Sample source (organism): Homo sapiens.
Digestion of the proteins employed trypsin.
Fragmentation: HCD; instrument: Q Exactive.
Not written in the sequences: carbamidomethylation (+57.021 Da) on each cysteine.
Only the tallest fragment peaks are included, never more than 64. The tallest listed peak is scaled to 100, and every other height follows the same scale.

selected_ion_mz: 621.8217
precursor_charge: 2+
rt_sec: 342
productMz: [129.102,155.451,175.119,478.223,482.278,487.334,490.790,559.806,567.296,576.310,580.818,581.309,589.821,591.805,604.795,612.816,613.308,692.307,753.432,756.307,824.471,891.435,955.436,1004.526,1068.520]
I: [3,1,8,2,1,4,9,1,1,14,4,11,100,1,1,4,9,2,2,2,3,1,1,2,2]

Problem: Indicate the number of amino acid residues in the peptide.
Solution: 10 residues.

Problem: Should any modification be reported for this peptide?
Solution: Yes, it carries oxidation on M1.

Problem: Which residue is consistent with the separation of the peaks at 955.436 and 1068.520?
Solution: Spacing 113.084 -> leucine or isoleucine (L/I), residue mass 113.084.

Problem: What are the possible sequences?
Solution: M[+15.9949]DRAHEAKIR, 99%

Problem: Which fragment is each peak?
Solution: 175.12 (y1) | 487.33 (y4) | 753.43 (y6) | 824.47 (y7) | 490.79 (y8²⁺) | 756.31 (b6) | 955.44 (b8) | 478.22 (b8²⁺) | 1068.52 (b9) | 482.28 (y8-NH3²⁺) | 692.31 (b6-CH4SO) | 891.44 (b8-CH4SO) | 1004.53 (b9-CH4SO) | 589.82 (prec-CH4SO²⁺) | 612.82 (prec-H2O²⁺) | 613.31 (prec-NH3²⁺)

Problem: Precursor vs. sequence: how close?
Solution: The calculated value is m/z 621.8222, and the resulting error is -0.8 ppm.